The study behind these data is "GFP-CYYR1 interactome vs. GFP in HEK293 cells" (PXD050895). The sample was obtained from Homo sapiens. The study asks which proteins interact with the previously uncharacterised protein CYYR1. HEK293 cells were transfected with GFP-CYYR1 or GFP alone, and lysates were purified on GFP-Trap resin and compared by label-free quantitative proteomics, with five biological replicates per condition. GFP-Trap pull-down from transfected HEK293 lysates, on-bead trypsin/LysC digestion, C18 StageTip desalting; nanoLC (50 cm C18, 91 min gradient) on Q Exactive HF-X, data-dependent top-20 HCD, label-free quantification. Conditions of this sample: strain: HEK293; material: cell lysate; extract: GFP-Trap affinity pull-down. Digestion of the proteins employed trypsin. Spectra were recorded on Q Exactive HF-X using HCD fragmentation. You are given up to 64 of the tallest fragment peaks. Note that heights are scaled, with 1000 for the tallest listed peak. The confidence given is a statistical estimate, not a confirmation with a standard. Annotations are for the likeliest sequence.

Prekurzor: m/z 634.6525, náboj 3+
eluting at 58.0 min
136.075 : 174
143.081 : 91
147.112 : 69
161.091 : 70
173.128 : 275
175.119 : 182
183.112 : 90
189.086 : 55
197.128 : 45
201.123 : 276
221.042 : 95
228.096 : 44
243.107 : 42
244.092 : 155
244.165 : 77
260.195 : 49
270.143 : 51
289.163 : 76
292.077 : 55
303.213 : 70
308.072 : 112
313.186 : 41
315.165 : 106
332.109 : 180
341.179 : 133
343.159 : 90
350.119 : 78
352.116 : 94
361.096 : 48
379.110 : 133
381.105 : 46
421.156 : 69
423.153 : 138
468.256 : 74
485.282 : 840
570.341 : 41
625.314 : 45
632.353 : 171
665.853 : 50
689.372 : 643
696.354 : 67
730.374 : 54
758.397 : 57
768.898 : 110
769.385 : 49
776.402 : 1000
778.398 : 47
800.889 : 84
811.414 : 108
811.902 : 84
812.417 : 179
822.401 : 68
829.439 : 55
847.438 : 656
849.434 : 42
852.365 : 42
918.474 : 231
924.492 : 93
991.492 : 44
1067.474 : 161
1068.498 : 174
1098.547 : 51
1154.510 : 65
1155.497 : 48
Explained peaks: 175.119 y1 +R, 303.213 y2 +K, 822.401 y7, 468.256 y8++ +L, 1098.547 y9 +Y, 800.889 y14++, 189.086 b2 +ST, 918.474 y8-NH3, 341.179 b4-H2O, 161.091 a2, 136.075 immonium Y
Proposed peptide: STIGGQIM[Oxidation]YLTGM[Oxidation]VDKR
Estimated probability: 90%
Alternative assignments: -
Mods: oxidation on M8 and oxidation on M13
Molecular formula: C80H136N22O27S2
Calculated mass: 1900.9387 Da
Mass error: -1.6 ppm
Observed mass: 1900.936 Da
Residues whose order the peaks leave open: S1-T2, G4-M8, T11-D15